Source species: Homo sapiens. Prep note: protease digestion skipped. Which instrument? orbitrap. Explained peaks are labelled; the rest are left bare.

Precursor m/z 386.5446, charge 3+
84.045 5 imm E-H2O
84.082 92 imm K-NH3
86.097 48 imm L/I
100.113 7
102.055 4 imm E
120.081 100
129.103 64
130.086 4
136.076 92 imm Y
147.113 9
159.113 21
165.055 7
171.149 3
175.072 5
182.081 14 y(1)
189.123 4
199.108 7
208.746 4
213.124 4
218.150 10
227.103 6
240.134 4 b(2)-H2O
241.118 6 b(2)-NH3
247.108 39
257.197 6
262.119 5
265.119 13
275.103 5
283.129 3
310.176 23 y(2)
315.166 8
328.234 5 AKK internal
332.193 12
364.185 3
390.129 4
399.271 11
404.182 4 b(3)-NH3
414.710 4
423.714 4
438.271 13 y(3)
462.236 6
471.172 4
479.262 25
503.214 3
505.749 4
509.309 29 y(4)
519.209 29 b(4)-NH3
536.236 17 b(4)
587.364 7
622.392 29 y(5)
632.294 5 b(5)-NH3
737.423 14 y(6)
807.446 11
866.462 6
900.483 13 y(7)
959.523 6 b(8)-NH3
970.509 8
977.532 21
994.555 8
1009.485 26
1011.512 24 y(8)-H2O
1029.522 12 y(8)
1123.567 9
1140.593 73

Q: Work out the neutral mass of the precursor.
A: 1156.612 Da, the result of (m/z minus 1.00728) times 3.

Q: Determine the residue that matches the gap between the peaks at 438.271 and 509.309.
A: The gap comes to 71.038. The residue that fits is alanine (A), residue mass 71.037.

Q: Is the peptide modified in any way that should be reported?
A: No modifications to list.

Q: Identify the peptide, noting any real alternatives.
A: KEYDLAKKY - near certain, 99%

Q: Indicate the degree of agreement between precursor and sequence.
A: The error is -0.7 ppm, given a calculated m/z of 386.5449.

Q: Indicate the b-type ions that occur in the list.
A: b4.

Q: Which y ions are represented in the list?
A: y1, y2, y3, y4, y5, y6, y7 and y8.

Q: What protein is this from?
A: RANBP2-like and GRIP domain-containing protein 1 (RGPD1, P0DJD0), residues 31 to 39; number of other genes with the same peptide: 6.